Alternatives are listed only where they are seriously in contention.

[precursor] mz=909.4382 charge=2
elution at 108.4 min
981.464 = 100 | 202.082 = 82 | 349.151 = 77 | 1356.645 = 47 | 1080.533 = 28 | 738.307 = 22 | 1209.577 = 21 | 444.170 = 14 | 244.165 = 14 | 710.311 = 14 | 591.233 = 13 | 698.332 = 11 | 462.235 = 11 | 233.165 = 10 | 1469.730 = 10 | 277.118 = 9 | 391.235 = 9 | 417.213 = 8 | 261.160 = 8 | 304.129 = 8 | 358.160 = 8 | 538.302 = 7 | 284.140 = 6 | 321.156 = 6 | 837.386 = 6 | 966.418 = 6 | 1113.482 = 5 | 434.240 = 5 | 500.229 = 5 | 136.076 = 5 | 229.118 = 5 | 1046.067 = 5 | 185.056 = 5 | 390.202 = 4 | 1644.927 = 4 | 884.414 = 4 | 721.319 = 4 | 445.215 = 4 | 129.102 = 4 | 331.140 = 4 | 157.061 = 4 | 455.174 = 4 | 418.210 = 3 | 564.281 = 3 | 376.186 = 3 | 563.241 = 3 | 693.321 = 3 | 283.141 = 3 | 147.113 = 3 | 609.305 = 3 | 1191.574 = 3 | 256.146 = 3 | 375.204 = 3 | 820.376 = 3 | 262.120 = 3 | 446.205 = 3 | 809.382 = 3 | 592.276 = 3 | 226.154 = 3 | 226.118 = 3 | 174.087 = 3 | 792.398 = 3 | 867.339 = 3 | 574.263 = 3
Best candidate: SNFIFEVPWC[+57.0215]FFPK
Match confidence: 99%
Mods: carbamidomethylation on C10
Monoisotopic mass: 1816.8647 Da
Intensity explained: 81%
Protein: Trefoil factor 2 (TFF2, Q03403)
Protein positions: 109-122
Order not fixed by the main ion series: S1-N2
Peaks accounted for: 129.102 (y1-H2O), 147.113 (y1), 174.087 (a2), 185.056 (b2-NH3), 202.082 (b2), 226.154 (y2-H2O), 229.118 (int. EV), 233.165 (int. FI-CO), 244.165 (y2), 256.146 (int. PW-CO), 261.160 (int. FI), 262.120 (int. NF), 277.118 (int. FE), 284.140 (int. PW), 321.156 (a3), 331.140 (b3-H2O), 349.151 (b3), 375.204 (int. NFI), 376.186 (int. FEV), 390.202 (int. IFE), 391.235 (y3), 434.240 (a4), 444.170 (int. PWC[+57.0215]), 455.174 (int. C[+57.0215]FF), 462.235 (b4), 538.302 (y4), 592.276 (b5-NH3), 609.305 (b5), 698.332 (y5), 721.319 (b6-NH3), 738.307 (int. PWC[+57.0215]FF), 884.414 (y6), 981.464 (y7), 1080.533 (y8), 1191.574 (y9-H2O), 1209.577 (y9), 1356.645 (y10), 1469.730 (y11)

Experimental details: Sample organism: Homo sapiens. Conditions of this sample: material: lung tissue; clinical group: lung adenocarcinoma tumor; method: nanoLC-MS/MS, Q Exactive Plus, data-dependent, label-free. Note that fragmentation was by HCD.